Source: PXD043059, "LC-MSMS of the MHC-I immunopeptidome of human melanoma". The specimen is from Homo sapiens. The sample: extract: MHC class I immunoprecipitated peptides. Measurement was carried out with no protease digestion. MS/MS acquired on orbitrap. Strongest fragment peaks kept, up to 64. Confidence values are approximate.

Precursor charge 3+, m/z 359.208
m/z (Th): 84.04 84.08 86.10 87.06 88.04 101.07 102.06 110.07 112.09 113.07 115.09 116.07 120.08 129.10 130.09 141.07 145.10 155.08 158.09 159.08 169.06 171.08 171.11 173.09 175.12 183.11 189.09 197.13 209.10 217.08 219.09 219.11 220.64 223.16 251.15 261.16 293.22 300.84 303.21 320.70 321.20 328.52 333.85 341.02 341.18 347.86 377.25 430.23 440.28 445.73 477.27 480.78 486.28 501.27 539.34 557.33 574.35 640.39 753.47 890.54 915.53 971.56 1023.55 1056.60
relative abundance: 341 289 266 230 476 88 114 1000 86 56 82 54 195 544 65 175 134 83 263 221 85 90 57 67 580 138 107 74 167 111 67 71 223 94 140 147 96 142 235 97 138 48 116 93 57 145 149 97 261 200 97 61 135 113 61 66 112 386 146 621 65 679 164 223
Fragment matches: [(110.07, "H immonium"), (175.12, "y1"), (640.39, "y5"), (84.08, "K-NH3 immonium"), (86.10, "L/I immonium"), (158.09, "a2"), (440.28, "y3"), (303.21, "y2"), (87.06, "a1"), (220.64, "y3++"), (753.47, "y6"), (320.70, "y5++"), (112.09, "R-NH3 immonium"), (169.06, "b2-NH3"), (539.34, "y4")]
Rank 1: NAHLTVHKR
Reliability: confident
Modified residues: none; Formula: C46H78N18O12; Intensity explained: 36%; Backbone bonds with an ion: 6 of 8; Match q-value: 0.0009; Taxon: Homo sapiens; Stretches of unproven order: N1-H3